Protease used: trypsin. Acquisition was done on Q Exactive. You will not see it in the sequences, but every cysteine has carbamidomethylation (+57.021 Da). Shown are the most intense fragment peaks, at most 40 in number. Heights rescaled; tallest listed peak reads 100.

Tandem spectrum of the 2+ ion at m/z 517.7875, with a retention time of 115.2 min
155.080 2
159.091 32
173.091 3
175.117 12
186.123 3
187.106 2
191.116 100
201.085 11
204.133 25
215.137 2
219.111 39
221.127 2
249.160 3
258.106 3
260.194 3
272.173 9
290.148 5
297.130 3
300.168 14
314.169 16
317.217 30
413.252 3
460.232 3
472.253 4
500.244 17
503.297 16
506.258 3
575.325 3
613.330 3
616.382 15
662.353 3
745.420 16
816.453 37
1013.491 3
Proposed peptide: AFAELWLGK (very high)
Elemental formula: C51H75N11O12; Monoisotopic mass: 1033.5597 Da; Mass error: +0.8 ppm; Explained intensity: 88%; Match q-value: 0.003; Measured neutral mass: 1033.560 Da; Order taken from the database: A1-F2, G8-K9
Fragment annotation: 204.13 y2, 317.22 y3, 503.30 y4, 616.38 y5, 745.42 y6, 816.45 y7, 219.11 b2, 290.15 b3, 186.12 y2-H2O, 187.11 y2-NH3, 191.12 a2, 173.09 internal-AE-CO, 201.09 internal-AE, 272.17 internal-LW-CO, 300.17 internal-LW, 314.17 internal-AEL, 413.25 internal-LWL, 500.24 internal-AELW, 159.09 W immonium